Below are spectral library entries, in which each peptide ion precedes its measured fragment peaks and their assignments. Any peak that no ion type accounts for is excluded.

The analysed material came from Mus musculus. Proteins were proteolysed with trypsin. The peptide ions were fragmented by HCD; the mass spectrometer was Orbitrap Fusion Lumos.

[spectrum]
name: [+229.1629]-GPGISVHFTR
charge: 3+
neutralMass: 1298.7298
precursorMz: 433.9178
Peak m/z	Abundance	ion
120.081	829	immonium F
155.082	232	internal-PG
158.093	919	y1-NH3
175.119	3803	y1
221.129	438	internal-FT-CO
230.170	2313	tag ion
237.135	474	internal-VH
249.124	405	internal-FT
257.140	1399	internal-HF-CO
259.140	747	y2-NH3
259.197	385	a1
276.167	1131	y2
280.651	2365	y4^2+
285.135	1864	internal-HF
287.192	2925	b1
306.156	449	internal-SVH-H2O
324.167	563	internal-SVH
384.204	255	internal-VHF
384.245	463	b2
406.209	633	y3-NH3
413.271	1980	a3
423.235	4936	y3
441.266	9999	b3
526.356	4343	a4
543.268	737	y4-NH3
554.350	4367	b4
560.294	4506	y4
613.387	1328	a5
623.372	2164	b5-H2O
641.382	4763	b5
659.363	1105	y5
712.456	969	a6
740.451	520	b6
746.394	2076	y6
916.500	523	y8
Reliability: 99%

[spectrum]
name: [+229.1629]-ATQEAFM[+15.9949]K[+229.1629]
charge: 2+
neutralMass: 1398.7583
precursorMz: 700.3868
Peak m/z	Abundance	ion
230.170	2265	tag ion
273.213	994	a1
301.208	897	b1
374.260	194	a2
376.276	864	y1
402.255	704	b2
459.313	842	y2-CH4SO
502.320	302	a3
530.314	578	b3
606.382	679	y3-CH4SO
631.362	640	a4
659.357	1212	b4
668.388	9999	prec-CH4SO^2+
670.380	164	y3
677.419	927	y4-CH4SO
702.399	285	a5
730.394	1509	b5
741.417	141	y4
806.461	563	y5-CH4SO
849.467	2190	a6
870.457	122	y5
877.461	1144	b6
934.519	301	y6-CH4SO
960.499	478	b7-CH4SO
1035.568	966	y7-CH4SO
1099.565	115	y7
Reliability: 99%

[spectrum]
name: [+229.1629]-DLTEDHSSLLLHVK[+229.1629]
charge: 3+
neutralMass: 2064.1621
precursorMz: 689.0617
Peak m/z	Abundance	ion
209.140	804	internal-HV-CO
225.098	596	internal-HS
230.170	3315	tag ion
237.135	604	internal-HV
251.150	663	internal-LH
306.705	1285	y3^2+
345.197	1301	b1
376.276	9018	y1
458.282	1012	b2
470.732	3200	b6^2+
475.344	7987	y2
505.243	2783	b7-H2O^2+
514.248	2859	b7^2+
548.759	7206	b8-H2O^2+
557.764	3059	b8^2+
559.329	728	b3
605.301	1965	b9-H2O^2+
612.403	7743	y3
614.307	1196	b9^2+
614.808	1671	b9^2+ isotope
725.487	3779	y4
803.398	9999	b5
838.570	1319	y5
940.458	704	b6
941.460	707	b6 isotope
951.653	488	y6
1038.687	472	y7
1227.609	482	b9
1228.607	718	b9 isotope
Reliability: 99%